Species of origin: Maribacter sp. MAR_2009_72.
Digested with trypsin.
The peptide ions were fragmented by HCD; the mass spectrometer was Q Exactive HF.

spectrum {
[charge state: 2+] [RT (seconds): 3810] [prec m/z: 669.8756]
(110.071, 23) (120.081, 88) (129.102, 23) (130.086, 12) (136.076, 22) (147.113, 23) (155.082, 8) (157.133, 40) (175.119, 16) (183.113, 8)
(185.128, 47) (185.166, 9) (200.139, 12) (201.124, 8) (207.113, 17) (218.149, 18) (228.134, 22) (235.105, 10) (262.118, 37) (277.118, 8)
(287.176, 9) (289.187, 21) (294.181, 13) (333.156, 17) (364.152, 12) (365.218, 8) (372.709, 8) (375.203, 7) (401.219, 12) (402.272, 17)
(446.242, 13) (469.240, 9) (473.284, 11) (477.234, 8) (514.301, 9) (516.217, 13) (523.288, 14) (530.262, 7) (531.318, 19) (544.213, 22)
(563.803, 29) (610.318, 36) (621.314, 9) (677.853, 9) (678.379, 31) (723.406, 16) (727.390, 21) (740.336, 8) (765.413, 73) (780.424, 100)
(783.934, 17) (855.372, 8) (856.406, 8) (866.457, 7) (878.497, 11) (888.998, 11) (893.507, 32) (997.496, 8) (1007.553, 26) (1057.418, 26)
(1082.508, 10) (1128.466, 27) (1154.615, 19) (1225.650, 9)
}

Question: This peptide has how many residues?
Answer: It contains 13 residues.

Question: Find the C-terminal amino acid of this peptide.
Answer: Lysine, symbol K.

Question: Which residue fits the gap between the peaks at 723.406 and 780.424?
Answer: The gap is 57.018, which matches glycine (G), residue mass 57.021.

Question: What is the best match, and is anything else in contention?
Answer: IAFNLGLSGTAFK [0.99]

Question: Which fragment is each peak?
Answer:
immonium F	120.08
y1-H2O	129.10
y1-NH3	130.09
y1	147.11
a2	157.13
b2	185.13
y2	294.18
int AFN	333.16
y3	365.22
int FNL	375.20
b4	446.24
y5	523.29
y6	610.32
y7	723.41
y8	780.42
y9	893.51
y10	1007.55
y11	1154.62
y12	1225.65
Probably co-isolated: DGSFHPVDSDALSFELAAK, 3+, precursor 669.32. Ions: y2 218.15, y3 289.19, y4 402.27, b5 544.21, y6 678.38, b7 740.34, y7 765.41, y8 878.50, b10 1057.42, b11 1128.47